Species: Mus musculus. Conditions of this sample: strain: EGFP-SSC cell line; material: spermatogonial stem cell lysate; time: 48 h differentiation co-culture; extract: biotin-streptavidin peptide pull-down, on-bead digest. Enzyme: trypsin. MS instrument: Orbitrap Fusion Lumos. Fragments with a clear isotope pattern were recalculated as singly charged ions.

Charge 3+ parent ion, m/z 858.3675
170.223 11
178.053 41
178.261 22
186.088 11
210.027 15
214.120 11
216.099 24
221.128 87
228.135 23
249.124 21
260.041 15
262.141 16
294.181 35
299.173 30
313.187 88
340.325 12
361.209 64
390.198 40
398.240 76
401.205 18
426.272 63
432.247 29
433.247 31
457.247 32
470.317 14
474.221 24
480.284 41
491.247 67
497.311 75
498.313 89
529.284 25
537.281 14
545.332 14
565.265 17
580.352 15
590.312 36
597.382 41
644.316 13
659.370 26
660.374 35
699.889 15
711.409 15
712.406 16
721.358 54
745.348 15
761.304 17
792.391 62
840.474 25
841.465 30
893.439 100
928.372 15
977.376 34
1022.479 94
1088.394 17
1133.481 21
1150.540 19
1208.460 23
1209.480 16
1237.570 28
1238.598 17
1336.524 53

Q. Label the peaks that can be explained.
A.
- 390.20: y3+ +NEK
- 491.25: y4+ +T
- 590.31: y5+ +V
- 721.36: y6+ +M
- 792.39: y7+ +A
- 893.44: y8+ +T
- 1022.48: y9+ +E
- 1150.54: y10+ +Q
- 1237.57: y11+ +S
- 249.12: b2+ +TF
- 761.30: b6+
- 977.38: b8+ +TD
- 1208.46: b11+ +SSG
- 1336.52: b12+ +Q
- 474.22: y4-NH3+
- 221.13: a2+

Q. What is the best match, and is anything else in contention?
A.
* TFC(cam)SQHTDSSGQSQETAMVTNEK (very high)

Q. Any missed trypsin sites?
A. The peptide contains none.

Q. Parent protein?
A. Isoform 2 of S1 RNA-binding domain-containing protein 1 (Srbd1, Q497V5-2), residues 400 to 422; it is shared, with other genes numbering 1.

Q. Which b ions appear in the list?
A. b2, b6, b8, b11 and b12.

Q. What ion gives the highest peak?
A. m/z 893.439 is y8+: the last 8 residues (TAMVTNEK), charge 1+.